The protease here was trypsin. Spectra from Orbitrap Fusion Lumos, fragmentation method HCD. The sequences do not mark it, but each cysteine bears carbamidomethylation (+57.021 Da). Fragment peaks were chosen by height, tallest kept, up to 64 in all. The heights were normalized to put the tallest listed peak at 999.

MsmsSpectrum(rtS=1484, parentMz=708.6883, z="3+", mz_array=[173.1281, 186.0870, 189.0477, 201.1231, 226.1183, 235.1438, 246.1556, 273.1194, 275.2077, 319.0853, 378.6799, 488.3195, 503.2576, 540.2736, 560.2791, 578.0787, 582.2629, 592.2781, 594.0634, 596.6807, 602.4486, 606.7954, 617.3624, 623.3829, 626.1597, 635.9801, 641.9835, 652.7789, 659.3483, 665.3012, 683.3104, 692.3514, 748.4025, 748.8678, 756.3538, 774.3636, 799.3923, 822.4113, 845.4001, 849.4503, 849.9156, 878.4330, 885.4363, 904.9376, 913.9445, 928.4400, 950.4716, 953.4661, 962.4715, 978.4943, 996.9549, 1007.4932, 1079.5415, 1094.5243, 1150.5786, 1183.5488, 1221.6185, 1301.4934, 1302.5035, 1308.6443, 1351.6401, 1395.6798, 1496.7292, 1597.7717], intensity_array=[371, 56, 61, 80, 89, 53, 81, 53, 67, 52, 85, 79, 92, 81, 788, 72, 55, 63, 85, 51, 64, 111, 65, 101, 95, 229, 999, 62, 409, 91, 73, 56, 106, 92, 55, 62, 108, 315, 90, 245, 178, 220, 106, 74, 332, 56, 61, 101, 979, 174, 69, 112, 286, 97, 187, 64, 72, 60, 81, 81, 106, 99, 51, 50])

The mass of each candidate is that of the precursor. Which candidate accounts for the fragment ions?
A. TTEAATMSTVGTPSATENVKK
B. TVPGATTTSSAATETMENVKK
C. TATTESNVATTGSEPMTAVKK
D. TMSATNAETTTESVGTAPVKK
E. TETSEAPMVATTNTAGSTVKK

Answer: B
Matching the b and y ions to the spectrum gives 3 for A, 21 for B, 1 for C, 1 for D and 1 for E.

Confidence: confident, 99%
Peak annotations:
275.21  y2
488.32  y4
617.36  y5
748.40  y6
849.45  y7
978.49  y8
1079.54  y9
540.27  y9 2+
1150.58  y10
1221.62  y11
1308.64  y12
1395.68  y13
1496.73  y14
748.87  y14 2+
1597.77  y15
799.39  y15 2+
849.92  y16 2+
885.44  y17 2+
913.94  y18 2+
962.47  y19 2+
641.98  y19 3+
201.12  b2
904.94  y18-H2O 2+
953.47  y19-H2O 2+
173.13  a2
226.12  int. PGA